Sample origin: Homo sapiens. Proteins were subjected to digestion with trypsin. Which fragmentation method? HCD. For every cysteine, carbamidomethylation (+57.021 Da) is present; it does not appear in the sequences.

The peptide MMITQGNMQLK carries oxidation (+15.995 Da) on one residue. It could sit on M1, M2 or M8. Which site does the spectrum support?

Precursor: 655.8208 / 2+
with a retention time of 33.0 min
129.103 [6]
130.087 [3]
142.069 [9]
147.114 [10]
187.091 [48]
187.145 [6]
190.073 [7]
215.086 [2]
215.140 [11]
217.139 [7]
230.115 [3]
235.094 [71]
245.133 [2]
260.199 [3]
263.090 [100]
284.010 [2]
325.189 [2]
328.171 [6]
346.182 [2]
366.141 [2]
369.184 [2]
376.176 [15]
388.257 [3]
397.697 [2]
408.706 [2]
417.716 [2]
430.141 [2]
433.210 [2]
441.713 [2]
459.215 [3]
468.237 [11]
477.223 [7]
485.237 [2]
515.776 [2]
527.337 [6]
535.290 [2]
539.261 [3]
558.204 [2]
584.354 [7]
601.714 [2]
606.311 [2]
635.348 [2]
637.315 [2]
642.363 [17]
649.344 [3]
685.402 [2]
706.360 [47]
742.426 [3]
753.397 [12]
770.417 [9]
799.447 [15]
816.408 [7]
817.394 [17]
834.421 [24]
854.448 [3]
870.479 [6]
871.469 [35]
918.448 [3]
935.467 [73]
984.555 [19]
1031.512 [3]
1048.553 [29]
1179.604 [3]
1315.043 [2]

Placement on M8 fits b2 at 263.090, y6 at 706.360 and y8 at 935.467; placement on M2 does not. b2 at 263.090, y6 at 706.360 and y8 at 935.467 will fit M8 but will not fit M1. The modification is placed on M8, which gives MMITQGNM[Oxidation]QLK.

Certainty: 99%
Ions assigned: 129.103 y1-H2O; 130.087 y1-NH3; 147.114 y1; 187.145 int. IT-CO; 215.140 int. IT; 217.139 int. MI-CO; 230.115 int. TQ; 235.094 a2; 245.133 int. MI; 260.199 y2; 263.090 b2; 328.171 int. MIT-H2O; 346.182 int. MIT; 376.176 b3; 388.257 y3; 417.716 y7++; 459.215 b4-H2O; 468.237 y8++; 477.223 b4; 515.776 y9-H2O++; 535.290 y4; 642.363 y6-CH4SO; 649.344 y5; 706.360 y6; 770.417 y7-CH4SO; 817.394 y7-NH3; 834.421 y7; 871.469 y8-CH4SO; 918.448 y8-NH3; 935.467 y8; 984.555 y9-CH4SO; 1048.553 y9; 1179.604 y10